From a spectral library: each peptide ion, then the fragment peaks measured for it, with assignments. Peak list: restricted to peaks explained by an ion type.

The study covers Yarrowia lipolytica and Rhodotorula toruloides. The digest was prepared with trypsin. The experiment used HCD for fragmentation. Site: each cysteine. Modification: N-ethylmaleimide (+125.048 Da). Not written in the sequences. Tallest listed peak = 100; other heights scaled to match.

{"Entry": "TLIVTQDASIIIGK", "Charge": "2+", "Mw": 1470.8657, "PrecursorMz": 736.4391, "data": [[129.102, 11.75, "y1-18"], [187.143, 52.83, "a2"], [204.133, 36.28, "y2"], [215.138, 68.70, "b2"], [317.217, 19.68, "y3"], [328.222, 55.96, "b3"], [427.293, 10.86, "b4"], [430.298, 9.44, "y4"], [701.461, 10.38, "y7"], [816.476, 21.39, "y8"], [927.520, 13.93, "y9-17"], [944.538, 39.53, "y9"], [1045.584, 100.00, "y10"], [1144.656, 79.10, "y11"], [1257.749, 32.52, "y12"]]}
Posterior probability: 99%

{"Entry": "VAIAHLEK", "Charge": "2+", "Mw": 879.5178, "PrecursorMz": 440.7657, "data": [[110.071, 10.75, "immonium H"], [129.102, 7.40, "y1-18"], [130.086, 6.23, "y1-17"], [143.118, 55.62, "a2"], [147.112, 11.98, "y1"], [157.133, 11.18, "int AI-28"], [171.113, 44.07, "b2"], [185.128, 6.71, "int AI"], [209.103, 7.23, "int AH"], [251.150, 8.54, "int HL"], [258.142, 2.08, "y2-18"], [263.652, 4.22, "y4^2"], [276.156, 3.99, "y2"], [284.197, 6.94, "b3"], [299.172, 4.41, "y5^2"], [322.188, 21.95, "int IAH"], [355.714, 39.79, "y6^2"], [362.183, 2.30, "int HLE-18"], [380.191, 2.27, "int HLE"], [389.239, 12.62, "y3"], [391.232, 37.57, "y7^2"], [393.224, 7.13, "int AIAH"], [435.272, 8.91, "int IAHL"], [451.230, 8.22, "int AHLE"], [492.291, 4.47, "b5"], [526.299, 27.20, "y4"], [579.323, 2.72, "y5-18"], [597.336, 69.63, "y5"], [605.379, 3.74, "b6"], [692.413, 3.35, "y6-18"], [710.420, 100.00, "y6"], [734.417, 5.94, "b7"], [763.449, 3.20, "y7-18"], [781.456, 78.22, "y7"]]}
Posterior probability: 99%

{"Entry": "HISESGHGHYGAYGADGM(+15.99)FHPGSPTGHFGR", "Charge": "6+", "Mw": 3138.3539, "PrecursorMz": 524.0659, "data": [[110.071, 31.83, "immonium H"], [129.065, 8.45, "int GA"], [136.075, 100.00, "immonium Y"], [175.118, 5.69, "y1"], [221.091, 9.14, "int YG"], [223.154, 20.64, "a2"], [251.149, 20.94, "b2"], [258.637, 9.59, "y4^2"], [338.172, 5.21, "y10^3"], [369.165, 5.49, "b10^3"], [379.208, 16.54, "y3"], [386.197, 10.98, "y7^2"], [388.172, 40.09, "b11^3"], [411.850, 17.39, "b12^3"], [471.712, 44.63, "b9^2"], [485.213, 5.70, "b14^3"], [500.897, 13.45, "y14^3"], [506.751, 35.57, "y10^2"], [539.241, 47.31, "y15^3"], [553.245, 8.12, "b10^2"], [562.919, 13.74, "y16^3"], [573.287, 13.88, "y5"], [575.279, 6.26, "y11^2"], [581.754, 48.83, "b11^2"], [581.926, 24.11, "y17^3"], [617.273, 71.09, "b12^2"], [636.279, 5.69, "y18^3"], [648.814, 6.01, "y12^2"], [674.337, 6.64, "y6"], [698.803, 5.54, "b13^2"], [718.844, 6.33, "y14-64^2"], [727.314, 14.74, "b14^2"], [750.841, 17.46, "y14^2"], [771.388, 14.53, "y7"], [776.356, 10.79, "y15-64^2"], [805.358, 9.14, "b8"], [808.356, 33.57, "y15^2"], [840.387, 7.63, "y17-64^2"], [872.384, 14.77, "y17^2"], [915.440, 7.71, "y9"], [1012.492, 31.63, "y10"]]}
Posterior probability: 99%